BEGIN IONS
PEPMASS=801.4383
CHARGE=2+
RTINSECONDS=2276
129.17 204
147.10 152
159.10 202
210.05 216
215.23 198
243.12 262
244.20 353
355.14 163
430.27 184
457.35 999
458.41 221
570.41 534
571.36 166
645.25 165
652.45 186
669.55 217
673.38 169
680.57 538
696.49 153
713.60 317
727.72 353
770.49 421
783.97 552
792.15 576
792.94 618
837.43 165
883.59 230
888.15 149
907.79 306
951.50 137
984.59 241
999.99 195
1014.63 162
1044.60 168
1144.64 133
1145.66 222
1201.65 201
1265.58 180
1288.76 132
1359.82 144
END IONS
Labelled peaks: y1 +K = 147.10, y4 +PGR = 457.35, y5 +L = 570.41, y6 +V = 669.55, y7 +T = 770.49, y8 +L = 883.59, y9 +T = 984.59, y10 +C(cam) = 1144.64, y11 +G = 1201.65, y12 +S = 1288.76, y13 +A = 1359.82, y13^2+ = 680.57, b2 +LE = 243.12, b11 = 1145.66, y1-18 = 129.17, y6-17 = 652.45, a2 = 215.23, a5 = 430.27, parent-18^2+ = 792.15, y4 isotope = 458.41, y5 isotope = 571.36
First choice: LEASGC(cam)TLTVLPGRK
Chance of being right: 99%
Theoretical neutral mass: 1600.8607 Da; Matched intensity: 57%; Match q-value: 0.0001; Measured neutral mass: 1600.862 Da

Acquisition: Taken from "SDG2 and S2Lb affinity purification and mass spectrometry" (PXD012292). organism=Arabidopsis thaliana. Conditions of this sample: material: seedlings; time: 10 days old. Digestion: trypsin. Source instrument: Orbitrap Fusion. Fragments were measured at unit resolution, so match them within 0.5 m/z.